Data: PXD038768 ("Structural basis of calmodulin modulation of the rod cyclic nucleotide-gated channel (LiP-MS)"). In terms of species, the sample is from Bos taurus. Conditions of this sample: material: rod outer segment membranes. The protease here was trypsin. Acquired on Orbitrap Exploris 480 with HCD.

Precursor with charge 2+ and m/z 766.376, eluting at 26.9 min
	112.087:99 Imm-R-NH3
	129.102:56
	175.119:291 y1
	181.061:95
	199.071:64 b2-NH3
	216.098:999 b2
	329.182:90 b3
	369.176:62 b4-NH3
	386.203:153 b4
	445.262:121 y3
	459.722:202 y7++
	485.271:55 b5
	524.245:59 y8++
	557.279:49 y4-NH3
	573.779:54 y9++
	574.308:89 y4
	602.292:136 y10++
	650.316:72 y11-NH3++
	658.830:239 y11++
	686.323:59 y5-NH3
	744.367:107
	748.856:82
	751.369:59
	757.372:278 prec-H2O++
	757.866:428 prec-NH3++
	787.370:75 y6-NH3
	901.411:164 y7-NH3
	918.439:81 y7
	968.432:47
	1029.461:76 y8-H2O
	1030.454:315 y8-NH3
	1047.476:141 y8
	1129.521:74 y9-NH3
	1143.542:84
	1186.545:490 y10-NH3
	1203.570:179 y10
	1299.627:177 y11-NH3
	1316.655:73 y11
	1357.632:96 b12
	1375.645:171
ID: SQIGVENTEENRR (confidence 0.99)
PTMs: none
Molecular formula: C60H102N22O25
Calculated monoisotopic mass: 1530.7386 Da
Specificity: one end was not made by the enzyme
Order not fixed by the main ion series: S1-Q2, N7-E9, N11-R12